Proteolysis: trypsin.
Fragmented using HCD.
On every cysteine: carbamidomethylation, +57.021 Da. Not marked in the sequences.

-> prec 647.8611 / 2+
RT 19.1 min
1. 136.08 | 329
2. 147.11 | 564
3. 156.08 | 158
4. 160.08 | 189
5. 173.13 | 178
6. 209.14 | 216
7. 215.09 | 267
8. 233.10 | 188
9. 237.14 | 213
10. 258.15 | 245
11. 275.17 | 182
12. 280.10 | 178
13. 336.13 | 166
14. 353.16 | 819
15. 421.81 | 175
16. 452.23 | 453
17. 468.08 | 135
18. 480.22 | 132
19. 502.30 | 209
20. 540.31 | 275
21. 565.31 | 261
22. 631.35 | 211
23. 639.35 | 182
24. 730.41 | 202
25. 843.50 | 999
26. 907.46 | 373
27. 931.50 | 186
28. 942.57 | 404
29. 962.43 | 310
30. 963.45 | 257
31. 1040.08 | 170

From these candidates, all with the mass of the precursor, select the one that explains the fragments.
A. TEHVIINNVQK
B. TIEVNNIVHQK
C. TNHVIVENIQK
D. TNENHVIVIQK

Candidate C, TNHVIVENIQK. The b and y ion matches total 2 for A, 2 for B, 12 for C and 4 for D.

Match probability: 99%
What each peak is:
y1	147.11
int. HV-CO	209.14
int. HV	237.14
y2-NH3	258.15
y2	275.17
b3-NH3	336.13
b3	353.16
b4	452.23
y4	502.30
y9^2	540.31
b5	565.31
y5	631.35
parent-NH3^2	639.35
y6	730.41
y7	843.50
b8	907.46
y8	942.57